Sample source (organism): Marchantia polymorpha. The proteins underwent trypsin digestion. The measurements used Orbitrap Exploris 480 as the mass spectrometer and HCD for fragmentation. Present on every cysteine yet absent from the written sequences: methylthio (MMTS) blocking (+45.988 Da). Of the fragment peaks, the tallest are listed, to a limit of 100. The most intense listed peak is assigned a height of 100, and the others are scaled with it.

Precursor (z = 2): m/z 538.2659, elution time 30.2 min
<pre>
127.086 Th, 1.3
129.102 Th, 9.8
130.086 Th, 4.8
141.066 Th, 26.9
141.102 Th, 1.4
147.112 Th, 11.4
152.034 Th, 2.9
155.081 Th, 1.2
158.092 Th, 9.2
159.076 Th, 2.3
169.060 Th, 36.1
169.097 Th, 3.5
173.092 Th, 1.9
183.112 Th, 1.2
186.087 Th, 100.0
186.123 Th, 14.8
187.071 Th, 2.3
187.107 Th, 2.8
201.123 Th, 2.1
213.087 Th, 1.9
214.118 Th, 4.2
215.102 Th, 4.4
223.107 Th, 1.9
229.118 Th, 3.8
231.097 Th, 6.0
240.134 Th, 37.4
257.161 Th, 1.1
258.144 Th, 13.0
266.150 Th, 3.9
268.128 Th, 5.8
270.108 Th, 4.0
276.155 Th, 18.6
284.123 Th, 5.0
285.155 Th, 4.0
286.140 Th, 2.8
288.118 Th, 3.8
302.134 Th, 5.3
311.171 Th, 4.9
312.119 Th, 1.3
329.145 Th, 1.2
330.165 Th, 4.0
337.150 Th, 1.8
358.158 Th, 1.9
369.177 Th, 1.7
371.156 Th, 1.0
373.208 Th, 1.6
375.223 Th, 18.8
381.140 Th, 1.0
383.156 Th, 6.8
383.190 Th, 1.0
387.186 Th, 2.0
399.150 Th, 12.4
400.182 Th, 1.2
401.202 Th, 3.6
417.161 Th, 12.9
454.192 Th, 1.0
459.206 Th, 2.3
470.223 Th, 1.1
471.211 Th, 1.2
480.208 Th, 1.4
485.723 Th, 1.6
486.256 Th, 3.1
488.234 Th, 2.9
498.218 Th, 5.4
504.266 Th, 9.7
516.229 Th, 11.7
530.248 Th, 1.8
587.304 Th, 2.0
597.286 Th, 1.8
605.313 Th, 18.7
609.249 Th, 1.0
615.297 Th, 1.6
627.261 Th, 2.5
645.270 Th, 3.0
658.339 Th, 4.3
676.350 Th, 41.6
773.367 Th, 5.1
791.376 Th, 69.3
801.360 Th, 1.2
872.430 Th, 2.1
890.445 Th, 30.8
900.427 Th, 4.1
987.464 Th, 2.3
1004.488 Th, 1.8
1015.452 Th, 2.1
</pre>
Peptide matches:
#1 ANVDATEVEK (confidence 99%)
Precursor error: -1.9 ppm; Explained intensity: 78%; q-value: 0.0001; Source protein: DUF647 domain-containing protein (AXG93_625s1260, A0A176VFG0); Residues: 105-114; Protein's organism: Marchantia polymorpha; Observed mass: 1074.517 Da; Order not fixed by the main ion series: none
Identified fragments: 147.112 is y(1); 276.155 is y(2); 375.223 is y(3); 504.266 is y(4); 605.313 is y(5); 676.350 is y(6); 791.376 is y(7); 890.445 is y(8); 1004.488 is y(9); 186.087 is b(2); 285.155 is b(3); 400.182 is b(4); 129.102 is y(1)-H2O; 130.086 is y(1)-NH3; 258.144 is y(2)-H2O; 486.256 is y(4)-H2O; 587.304 is y(5)-H2O; 658.339 is y(6)-H2O; 330.165 is y(6)-NH3(2+); 773.367 is y(7)-H2O; 387.186 is y(7)-H2O(2+); 872.430 is y(8)-H2O; 987.464 is y(9)-NH3; 169.060 is b(2)-NH3; 268.128 is b(3)-NH3; 383.156 is b(4)-NH3; 454.192 is b(5)-NH3; 158.092 is a(2); 257.161 is a(3); 155.081 is int AT-H2O; 159.076 is int DA-CO; 173.092 is int AT; 186.123 is int NV-CO; 187.071 is int DA; 187.107 is int VD-CO; 201.123 is int EV-CO; 213.087 is int TE-H2O; 214.118 is int NV; 215.102 is int VD; 229.118 is int EV; 231.097 is int TE; 270.108 is int DAT-H2O; 284.123 is int ATE-H2O; 286.140 is int VDA; 288.118 is int DAT; 302.134 is int ATE; 329.145 is int NVD; 358.158 is int EVE; 401.202 is int ATEV; 417.161 is int DATE; 459.206 is int TEVE